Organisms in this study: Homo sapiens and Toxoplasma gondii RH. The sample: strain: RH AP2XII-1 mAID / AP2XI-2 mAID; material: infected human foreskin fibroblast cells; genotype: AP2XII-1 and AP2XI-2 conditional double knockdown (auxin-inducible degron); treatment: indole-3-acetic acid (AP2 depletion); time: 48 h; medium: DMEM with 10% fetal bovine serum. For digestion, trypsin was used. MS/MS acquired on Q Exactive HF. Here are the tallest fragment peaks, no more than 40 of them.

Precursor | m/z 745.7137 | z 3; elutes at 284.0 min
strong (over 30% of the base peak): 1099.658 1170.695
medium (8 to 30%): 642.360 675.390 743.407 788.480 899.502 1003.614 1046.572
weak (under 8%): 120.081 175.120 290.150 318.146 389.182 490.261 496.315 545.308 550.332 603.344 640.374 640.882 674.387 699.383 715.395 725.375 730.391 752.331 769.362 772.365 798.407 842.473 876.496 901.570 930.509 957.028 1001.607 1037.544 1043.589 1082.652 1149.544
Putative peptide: TSANWNLPASFFGVTPAGLER
How sure: good
Modified residues: none
Precursor mass error: +3.2 ppm
Bonds covered: 7 of 20
Measured neutral mass: 2234.119 Da
Residues the ladder does not order: T1-F11, A17-E20
Labelled peaks:
- Imm-F, 120.081
- y1, 175.120
- y5, 545.308
- y6, 642.360
- y7, 743.407
- b7-H2O, 769.362
- y8, 842.473
- y9, 899.502
- y10, 1046.572